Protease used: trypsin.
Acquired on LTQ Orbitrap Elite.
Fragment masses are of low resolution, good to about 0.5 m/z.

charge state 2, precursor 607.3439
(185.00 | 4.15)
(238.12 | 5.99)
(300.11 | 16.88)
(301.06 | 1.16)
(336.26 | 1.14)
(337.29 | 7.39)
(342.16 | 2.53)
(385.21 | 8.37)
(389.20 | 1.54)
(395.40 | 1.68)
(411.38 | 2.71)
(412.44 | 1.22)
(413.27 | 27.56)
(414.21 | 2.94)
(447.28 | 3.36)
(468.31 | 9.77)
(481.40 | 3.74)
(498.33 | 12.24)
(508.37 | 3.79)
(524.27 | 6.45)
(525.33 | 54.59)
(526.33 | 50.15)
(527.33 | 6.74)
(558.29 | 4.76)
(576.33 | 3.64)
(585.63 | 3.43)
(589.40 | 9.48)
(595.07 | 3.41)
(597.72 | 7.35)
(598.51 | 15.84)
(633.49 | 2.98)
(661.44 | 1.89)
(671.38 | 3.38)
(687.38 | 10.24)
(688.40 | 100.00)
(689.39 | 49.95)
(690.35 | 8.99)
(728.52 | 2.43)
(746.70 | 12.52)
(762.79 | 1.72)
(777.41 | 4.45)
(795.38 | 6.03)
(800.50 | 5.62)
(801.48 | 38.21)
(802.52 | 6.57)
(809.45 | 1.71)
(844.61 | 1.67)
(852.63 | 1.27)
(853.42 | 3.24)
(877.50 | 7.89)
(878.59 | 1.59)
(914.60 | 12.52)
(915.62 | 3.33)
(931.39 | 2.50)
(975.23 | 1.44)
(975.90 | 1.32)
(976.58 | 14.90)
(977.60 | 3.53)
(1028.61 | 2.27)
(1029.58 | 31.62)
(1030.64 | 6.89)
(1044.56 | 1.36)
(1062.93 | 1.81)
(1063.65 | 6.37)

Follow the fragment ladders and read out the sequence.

For precursor m/z 607.3439 and charge 2+: neutral mass 1212.673 Da.

y ions read from the C-terminal end; the starting point is water plus a proton (19.018):
y(n) 238.12: +219.10 = residues not identified by this step
y(n) 337.29: +99.17 = V
y(n) 468.31: +131.02 = M
y(n) 525.33: +57.02 = G
y(n) 688.40: +163.07 = Y
y(n) 801.48: +113.08 = L/I
y(n) 914.60: +113.12 = L/I
y(n) 1029.58: +114.98 = D
Last y ion to whole peptide (MH+): 184.10 = a gap, perhaps A + L/I, or P + S

The b series goes from the N-terminus, and its starting value is a proton (1.007):
b(n) 300.11: +299.10 = a gap, perhaps L/I + W
b(n) 413.27: +113.16 = L/I
b(n) 877.50: +464.23 = residues not identified by this step
b(n) 976.58: +99.08 = V
b(n) 1063.65: +87.07 = S
From: last b ion; to: whole peptide (MH+ - H2O); difference: 132.02 = residues not identified by this step

Combined: (184.10 Da)DLLYGMVS(132.02 Da). These steps give only the mass of each gap. Each L may be isoleucine.

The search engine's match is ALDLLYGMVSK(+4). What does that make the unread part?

184.10 = AL (calculated 184.121)
132.02 = K(+4) (calculated 132.120)
Its calculated mass is 1212.673 Da, and the precursor gives 1212.673.

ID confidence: very high, 99%
Assignments:
- 238.12: y2
- 300.11: b3
- 337.29: y3
- 385.21: a4
- 413.27: b4
- 414.21: b4 isotope
- 468.31: y4
- 498.33: a5
- 525.33: y5
- 598.51: p-H2O++
- 688.40: y6
- 728.52: b7-H2O
- 801.48: y7
- 802.52: y7 isotope
- 877.50: b8
- 878.59: b8 isotope
- 914.60: y8
- 915.62: y8 isotope
- 976.58: b9
- 977.60: b9 isotope
- 1029.58: y9
- 1030.64: y9 isotope
- 1063.65: b10